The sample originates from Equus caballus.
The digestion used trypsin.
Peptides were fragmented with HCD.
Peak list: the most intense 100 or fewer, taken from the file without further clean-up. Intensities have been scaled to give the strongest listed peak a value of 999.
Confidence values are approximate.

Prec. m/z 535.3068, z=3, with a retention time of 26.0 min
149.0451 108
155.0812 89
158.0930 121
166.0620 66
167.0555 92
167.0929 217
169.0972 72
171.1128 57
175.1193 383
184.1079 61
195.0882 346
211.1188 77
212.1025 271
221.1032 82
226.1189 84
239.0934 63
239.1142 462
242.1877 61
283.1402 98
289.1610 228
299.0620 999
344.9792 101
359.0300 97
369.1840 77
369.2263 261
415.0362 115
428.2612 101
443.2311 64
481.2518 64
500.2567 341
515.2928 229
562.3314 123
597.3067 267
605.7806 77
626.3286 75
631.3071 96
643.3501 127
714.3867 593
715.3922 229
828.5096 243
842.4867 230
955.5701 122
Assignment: THKNPALKAQSGPVR
Match probability: 0.99
Modified residues: none
Theoretical neutral mass: 1602.8954 Da
Matched intensity: 41%
Bonds covered: 10 of 14
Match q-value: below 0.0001
Residues whose order the peaks leave open: T1-H2, P5-A6, G12-V14
Peak annotations: 175.1193 y1, 428.2612 y4, 515.2928 y5, 643.3501 y6, 714.3867 y7, 842.4867 y8, 955.5701 y9, 562.3314 y11^2, 239.1142 b2, 184.1079 b3^2, 481.2518 b4, 158.0930 y1-NH3, 626.3286 y6-NH3, 221.1032 b2-H2O, 211.1188 a2, 283.1402 internal-NPA, 715.3922 y7 M+1